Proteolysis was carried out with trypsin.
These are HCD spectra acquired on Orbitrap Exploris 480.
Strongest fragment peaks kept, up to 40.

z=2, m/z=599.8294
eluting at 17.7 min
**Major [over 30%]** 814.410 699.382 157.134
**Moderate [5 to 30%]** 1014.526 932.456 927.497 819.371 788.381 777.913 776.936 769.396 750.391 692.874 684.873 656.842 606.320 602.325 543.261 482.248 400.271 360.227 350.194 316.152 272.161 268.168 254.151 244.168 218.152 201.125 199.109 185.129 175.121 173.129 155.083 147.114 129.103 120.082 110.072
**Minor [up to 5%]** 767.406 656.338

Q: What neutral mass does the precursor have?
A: M = (m/z − 1.00728) × 2 = 1197.644 Da.

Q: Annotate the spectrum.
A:
y(1) 147.114
y(2) 218.152
y(4) 360.227
y(7) 602.325
y(8) 699.382
y(8)²⁺ 350.194
y(9) 814.410
y(10) 927.497
y(11) 1014.526
b(2) 185.129
b(3) 272.161
y(1)-H2O 129.103
y(2)-NH3 201.125
b(3)-H2O 254.151
b(8)-H2O 750.391
a(2) 157.134
a(3) 244.168
internal PG 155.083
internal SID 316.152

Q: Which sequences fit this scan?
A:
- ALSIDPGNAAAAK (confident)

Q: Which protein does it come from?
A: Uncharacterized protein (C3Y92_02970, A0A4P6HH09, Solidesulfovibrio carbinolicus), residues 262 to 274.

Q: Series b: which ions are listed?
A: b2 and b3.

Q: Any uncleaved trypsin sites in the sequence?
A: No missed cleavages.